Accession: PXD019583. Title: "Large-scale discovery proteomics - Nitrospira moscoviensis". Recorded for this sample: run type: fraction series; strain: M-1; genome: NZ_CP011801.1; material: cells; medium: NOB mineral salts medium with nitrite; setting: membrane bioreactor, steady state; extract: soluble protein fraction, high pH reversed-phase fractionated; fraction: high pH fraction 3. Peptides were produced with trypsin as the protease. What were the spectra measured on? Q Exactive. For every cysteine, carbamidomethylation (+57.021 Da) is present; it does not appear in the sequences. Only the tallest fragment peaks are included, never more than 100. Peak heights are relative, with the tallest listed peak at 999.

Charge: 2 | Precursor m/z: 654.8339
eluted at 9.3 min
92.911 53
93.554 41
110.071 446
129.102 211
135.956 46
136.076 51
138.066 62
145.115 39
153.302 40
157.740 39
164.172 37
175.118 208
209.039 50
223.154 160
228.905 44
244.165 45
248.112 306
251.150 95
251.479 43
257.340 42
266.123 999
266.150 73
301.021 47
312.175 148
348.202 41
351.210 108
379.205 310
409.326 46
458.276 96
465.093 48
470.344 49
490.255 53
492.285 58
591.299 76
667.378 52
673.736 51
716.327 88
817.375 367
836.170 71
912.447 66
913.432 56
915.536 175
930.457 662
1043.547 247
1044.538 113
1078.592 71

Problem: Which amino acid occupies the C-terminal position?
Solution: It is arginine (R).

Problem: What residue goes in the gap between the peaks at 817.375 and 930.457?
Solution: Observed difference: 113.082. Matching residue: leucine or isoleucine (L/I). Residue mass: 113.084.

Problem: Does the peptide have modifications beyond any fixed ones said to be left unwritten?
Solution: None.

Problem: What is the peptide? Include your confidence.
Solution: GAHIITSSTEHR (confidence 0.99)

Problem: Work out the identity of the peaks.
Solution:
* 266.123 = b_3
* 930.457 = y_8
* 110.071 = Imm-H
* 817.375 = y_7
* 379.205 = b_4
* 248.112 = b_3-H2O
* 1043.547 = y_9
* 175.118 = y_1
* 223.154 = HI-CO internal
* 312.175 = y_2
* 351.210 = a_4
* 251.150 = HI internal
* 716.327 = y_6
* 912.447 = y_8-H2O
* 492.285 = b_5
* 913.432 = y_8-NH3

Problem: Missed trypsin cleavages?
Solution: The peptide contains none.